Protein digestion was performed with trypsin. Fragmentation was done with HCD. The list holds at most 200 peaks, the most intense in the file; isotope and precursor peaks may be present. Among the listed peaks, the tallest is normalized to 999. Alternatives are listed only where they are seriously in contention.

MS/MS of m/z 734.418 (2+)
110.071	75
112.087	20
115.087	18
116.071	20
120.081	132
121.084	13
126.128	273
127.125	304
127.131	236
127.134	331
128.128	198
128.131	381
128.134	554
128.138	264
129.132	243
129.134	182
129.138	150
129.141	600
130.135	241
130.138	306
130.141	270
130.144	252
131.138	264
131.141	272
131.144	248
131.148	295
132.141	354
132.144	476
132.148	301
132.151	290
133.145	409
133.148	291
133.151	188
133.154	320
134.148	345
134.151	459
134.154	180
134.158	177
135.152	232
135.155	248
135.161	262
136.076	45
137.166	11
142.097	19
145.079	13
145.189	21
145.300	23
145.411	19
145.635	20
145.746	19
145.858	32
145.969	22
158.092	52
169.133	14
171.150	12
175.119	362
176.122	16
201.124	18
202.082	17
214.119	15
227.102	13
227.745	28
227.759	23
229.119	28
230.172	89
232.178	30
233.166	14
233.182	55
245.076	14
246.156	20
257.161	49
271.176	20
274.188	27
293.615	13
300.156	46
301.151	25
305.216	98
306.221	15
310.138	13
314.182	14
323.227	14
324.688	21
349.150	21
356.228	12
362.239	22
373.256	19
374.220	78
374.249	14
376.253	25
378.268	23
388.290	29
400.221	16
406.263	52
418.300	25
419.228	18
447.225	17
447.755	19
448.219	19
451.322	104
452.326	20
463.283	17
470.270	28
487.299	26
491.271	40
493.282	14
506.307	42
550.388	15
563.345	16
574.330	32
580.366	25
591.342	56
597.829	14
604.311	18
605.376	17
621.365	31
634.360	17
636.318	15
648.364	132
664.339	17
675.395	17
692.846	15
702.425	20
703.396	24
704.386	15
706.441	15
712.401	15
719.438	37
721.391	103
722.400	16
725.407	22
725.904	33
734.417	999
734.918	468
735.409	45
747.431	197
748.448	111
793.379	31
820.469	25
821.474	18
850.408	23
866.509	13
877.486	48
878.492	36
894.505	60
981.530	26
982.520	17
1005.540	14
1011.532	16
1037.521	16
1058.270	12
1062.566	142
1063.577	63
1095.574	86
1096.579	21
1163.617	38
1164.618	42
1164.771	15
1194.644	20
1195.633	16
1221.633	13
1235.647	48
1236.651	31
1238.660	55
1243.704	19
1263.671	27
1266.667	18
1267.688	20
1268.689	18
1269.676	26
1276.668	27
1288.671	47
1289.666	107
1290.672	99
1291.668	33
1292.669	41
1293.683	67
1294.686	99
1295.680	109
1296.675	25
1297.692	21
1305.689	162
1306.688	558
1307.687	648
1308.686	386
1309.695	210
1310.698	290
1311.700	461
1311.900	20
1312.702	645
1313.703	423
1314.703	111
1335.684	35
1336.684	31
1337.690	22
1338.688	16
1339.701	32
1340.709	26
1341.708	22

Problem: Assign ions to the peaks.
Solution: {"175.119": "y1 +R", "274.188": "y2 +V", "373.256": "y3 +V", "487.299": "y4 +N", "574.330": "y5 +S", "820.469": "y7 +VF", "877.486": "y8 +G", "1005.540": "y9 +Q", "1062.566": "y10 +G", "406.263": "b1 +(tmtpro)-T", "463.283": "b2 +G", "591.342": "b3 +Q", "648.364": "b4 +G", "747.431": "b5 +V", "894.505": "b6 +F", "981.530": "b7 +S", "1095.574": "b8 +N", "1194.644": "b9 +V", "158.092": "y1-NH3", "257.161": "y2-NH3", "356.228": "y3-NH3", "470.270": "y4-NH3", "378.268": "a1", "563.345": "a3", "719.438": "a5", "866.509": "a6", "725.407": "p-H2O²⁺", "725.904": "p-NH3²⁺", "734.417": "p²⁺", "301.151": "int SNV", "349.150": "int FSN", "400.221": "int SNVV", "448.219": "int VFSN", "112.087": "R-NH3 immonium", "120.081": "F immonium", "305.216": "whole tag", "126.128": "tag reporter", "127.125": "tag reporter", "127.131": "tag reporter", "127.134": "tag reporter", "128.128": "tag reporter", "128.131": "tag reporter", "128.134": "tag reporter", "128.138": "tag reporter", "129.132": "tag reporter", "129.134": "tag reporter", "129.138": "tag reporter", "129.141": "tag reporter", "130.135": "tag reporter", "130.138": "tag reporter", "130.141": "tag reporter", "130.144": "tag reporter", "131.138": "tag reporter", "131.141": "tag reporter", "131.144": "tag reporter", "131.148": "tag reporter", "132.141": "tag reporter", "132.144": "tag reporter", "132.148": "tag reporter", "132.151": "tag reporter", "133.145": "tag reporter", "133.148": "tag reporter", "133.151": "tag reporter", "133.154": "tag reporter", "134.148": "tag reporter", "134.151": "tag reporter", "134.154": "tag reporter", "134.158": "tag reporter", "135.152": "tag reporter", "135.155": "tag reporter", "135.161": "tag reporter", "121.084": "F immonium M+1", "176.122": "y1 M+1", "306.221": "whole tag M+1", "734.918": "p²⁺ M+1", "821.474": "y7 M+1", "878.492": "y8 M+1", "1063.577": "y10 M+1", "1096.579": "b8 M+1"}

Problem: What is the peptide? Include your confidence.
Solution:
1. (tmtpro)-TGQGVFSNVVR, 99%